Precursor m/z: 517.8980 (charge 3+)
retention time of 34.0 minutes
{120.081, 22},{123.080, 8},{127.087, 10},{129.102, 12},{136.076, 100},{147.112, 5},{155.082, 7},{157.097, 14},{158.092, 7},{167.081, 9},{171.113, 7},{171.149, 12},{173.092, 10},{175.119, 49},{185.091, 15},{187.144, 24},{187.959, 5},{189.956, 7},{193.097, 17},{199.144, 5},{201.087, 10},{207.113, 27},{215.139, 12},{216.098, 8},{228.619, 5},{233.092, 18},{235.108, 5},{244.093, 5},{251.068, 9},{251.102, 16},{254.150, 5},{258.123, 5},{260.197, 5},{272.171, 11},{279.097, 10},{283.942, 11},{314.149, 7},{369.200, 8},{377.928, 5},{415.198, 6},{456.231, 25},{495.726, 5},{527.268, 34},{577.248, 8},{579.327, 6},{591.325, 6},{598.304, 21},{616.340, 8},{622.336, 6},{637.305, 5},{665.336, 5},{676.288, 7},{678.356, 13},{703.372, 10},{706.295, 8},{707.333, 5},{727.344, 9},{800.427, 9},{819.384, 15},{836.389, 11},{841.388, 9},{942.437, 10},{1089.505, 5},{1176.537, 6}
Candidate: YDPSFTNEAASGHR [secure, 99%]
PTMs: none
Theoretical neutral mass: 1550.6750 Da
Share of listed intensity explained: 57%
Bond coverage: 11 of 13
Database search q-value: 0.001
Organism: Salpingoeca rosetta
Precursor neutral mass: 1550.672 Da
Order not shown by the fragments: Y1-D2, G12-H13
What each peak is:
  175.12 y1
  369.20 y3
  456.23 y4
  228.62 y4²⁺
  527.27 y5
  598.30 y6
  727.34 y7
  841.39 y8
  942.44 y9
  1089.51 y10
  1176.54 y11
  279.10 b2
  158.09 y1-NH3
  251.10 a2
  157.10 int(PS-CO)
  167.08 int(PS-H2O)
  173.09 int(EA-CO)
  185.09 int(PS)
  201.09 int(EA)
  207.11 int(SF-CO)
  216.10 int(TN)
  235.11 int(SF)
  244.09 int(NE)
  676.29 int(PSFTNE)
  120.08 imm. F
  136.08 imm. Y

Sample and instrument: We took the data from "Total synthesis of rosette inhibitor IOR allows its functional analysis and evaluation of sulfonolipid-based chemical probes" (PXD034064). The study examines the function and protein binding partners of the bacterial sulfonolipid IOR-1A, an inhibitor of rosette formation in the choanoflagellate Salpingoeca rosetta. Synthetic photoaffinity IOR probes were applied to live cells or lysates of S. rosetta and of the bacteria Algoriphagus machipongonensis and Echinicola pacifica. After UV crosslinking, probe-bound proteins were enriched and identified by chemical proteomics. Proteins were proteolysed with trypsin.